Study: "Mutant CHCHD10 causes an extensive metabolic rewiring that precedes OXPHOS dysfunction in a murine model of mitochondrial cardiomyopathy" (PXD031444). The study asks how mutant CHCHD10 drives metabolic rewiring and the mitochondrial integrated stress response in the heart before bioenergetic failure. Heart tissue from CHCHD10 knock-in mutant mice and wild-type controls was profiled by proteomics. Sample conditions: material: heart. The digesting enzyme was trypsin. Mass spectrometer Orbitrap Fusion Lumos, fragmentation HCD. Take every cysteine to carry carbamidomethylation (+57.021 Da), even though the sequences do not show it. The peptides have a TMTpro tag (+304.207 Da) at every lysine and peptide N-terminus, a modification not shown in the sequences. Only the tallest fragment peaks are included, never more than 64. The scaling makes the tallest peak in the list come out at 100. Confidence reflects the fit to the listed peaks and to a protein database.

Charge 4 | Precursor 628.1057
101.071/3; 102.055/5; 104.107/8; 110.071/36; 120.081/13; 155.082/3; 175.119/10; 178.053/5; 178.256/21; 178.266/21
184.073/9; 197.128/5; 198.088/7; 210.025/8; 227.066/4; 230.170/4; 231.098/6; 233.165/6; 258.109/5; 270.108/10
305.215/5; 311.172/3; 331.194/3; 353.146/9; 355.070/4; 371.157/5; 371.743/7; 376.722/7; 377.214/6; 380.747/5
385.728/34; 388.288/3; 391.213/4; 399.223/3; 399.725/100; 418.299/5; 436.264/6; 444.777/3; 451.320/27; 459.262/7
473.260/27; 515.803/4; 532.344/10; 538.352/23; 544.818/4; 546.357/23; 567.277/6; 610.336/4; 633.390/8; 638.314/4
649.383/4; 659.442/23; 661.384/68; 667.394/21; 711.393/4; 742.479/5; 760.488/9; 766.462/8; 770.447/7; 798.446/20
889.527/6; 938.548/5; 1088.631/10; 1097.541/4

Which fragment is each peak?
- imm. Q, 101.071
- imm. E, 102.055
- internal PGD, 270.108
- intact tag, 305.215
- internal PGDT, 371.157
- y1, 451.320
- y2, 538.352
- b3, 546.357
- y3-H2O, 649.383
- b4, 659.442
- y3, 667.394
- y11++, 711.393
- b5-H2O, 742.479
- b5, 760.488
- y4, 766.462
- b6, 889.527
- y6, 938.548
- b8, 1088.631

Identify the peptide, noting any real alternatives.
1) AGLLTEQAPGDTLTAVESK (secure, 99%)

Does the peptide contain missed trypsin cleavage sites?
No, none.